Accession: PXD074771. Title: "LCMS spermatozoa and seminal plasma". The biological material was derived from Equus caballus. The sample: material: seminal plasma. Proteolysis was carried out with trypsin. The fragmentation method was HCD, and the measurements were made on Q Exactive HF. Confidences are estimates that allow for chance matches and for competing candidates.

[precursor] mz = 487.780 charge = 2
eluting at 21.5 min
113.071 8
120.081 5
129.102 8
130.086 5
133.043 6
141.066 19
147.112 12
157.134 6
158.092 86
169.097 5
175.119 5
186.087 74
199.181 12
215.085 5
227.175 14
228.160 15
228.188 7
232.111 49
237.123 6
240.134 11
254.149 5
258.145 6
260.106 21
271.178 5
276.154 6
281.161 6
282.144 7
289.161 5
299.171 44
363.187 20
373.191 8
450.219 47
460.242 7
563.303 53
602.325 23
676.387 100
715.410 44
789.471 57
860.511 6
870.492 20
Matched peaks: 147.112 y1 | 276.154 y2 | 363.187 y3 | 450.219 y4 | 563.303 y5 | 676.387 y6 | 789.471 y7 | 860.511 y8 | 186.087 b2 | 299.171 b3 | 129.102 y1-H2O | 130.086 y1-NH3 | 258.145 y2-H2O | 281.161 b3-H2O | 282.144 b3-NH3 | 158.092 a2 | 271.178 a3 | 199.181 internal IL-CO | 227.175 internal IL
Peptide candidates:
* NAILLSSEK | 99%
Monoisotopic mass: 973.5444 Da
Explained intensity: 67%
Cleavages seen: 8 of 8
From protein: Desmocollin 2 (DSC2, F6UVP2)
Species: Equus caballus
Precursor neutral mass: 973.545 Da